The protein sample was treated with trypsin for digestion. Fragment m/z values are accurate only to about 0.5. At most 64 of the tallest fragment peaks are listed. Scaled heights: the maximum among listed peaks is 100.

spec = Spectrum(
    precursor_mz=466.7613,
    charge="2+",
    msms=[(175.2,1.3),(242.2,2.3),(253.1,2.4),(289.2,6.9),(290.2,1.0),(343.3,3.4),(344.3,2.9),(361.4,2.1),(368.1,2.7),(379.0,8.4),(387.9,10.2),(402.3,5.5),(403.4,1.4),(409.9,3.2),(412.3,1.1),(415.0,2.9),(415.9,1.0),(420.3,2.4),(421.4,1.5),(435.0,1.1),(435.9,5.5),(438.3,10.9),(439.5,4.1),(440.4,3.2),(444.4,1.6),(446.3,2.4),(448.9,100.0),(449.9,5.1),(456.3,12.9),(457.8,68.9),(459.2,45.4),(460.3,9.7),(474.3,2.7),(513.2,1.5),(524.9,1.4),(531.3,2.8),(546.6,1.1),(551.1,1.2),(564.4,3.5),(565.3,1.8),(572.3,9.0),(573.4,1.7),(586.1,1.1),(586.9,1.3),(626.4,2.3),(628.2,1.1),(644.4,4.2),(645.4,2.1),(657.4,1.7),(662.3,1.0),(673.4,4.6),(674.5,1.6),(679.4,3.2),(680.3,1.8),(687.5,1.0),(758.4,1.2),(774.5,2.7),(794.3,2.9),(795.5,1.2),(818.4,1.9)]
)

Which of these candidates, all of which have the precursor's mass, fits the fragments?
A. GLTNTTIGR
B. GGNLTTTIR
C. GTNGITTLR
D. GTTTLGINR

D, namely GTTTLGINR. The counts of b and y ions that match are 4 for A, 6 for B, 6 for C and 14 for D.

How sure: very high
Fragment matches: 242.2 is b3-H2O; 289.2 is y2; 343.3 is b4-H2O; 379.0 is y7-H2O++; 387.9 is y7++; 402.3 is y3; 403.4 is y3 13C; 438.3 is y8++; 446.3 is a5; 456.3 is b5-H2O; 457.8 is parent-H2O++; 459.2 is y4; 460.3 is y4 13C; 474.3 is b5; 531.3 is b6; 572.3 is y5; 573.4 is y5 13C; 626.4 is b7-H2O; 644.4 is b7; 645.4 is b7 13C; 673.4 is y6; 674.5 is y6 13C; 774.5 is y7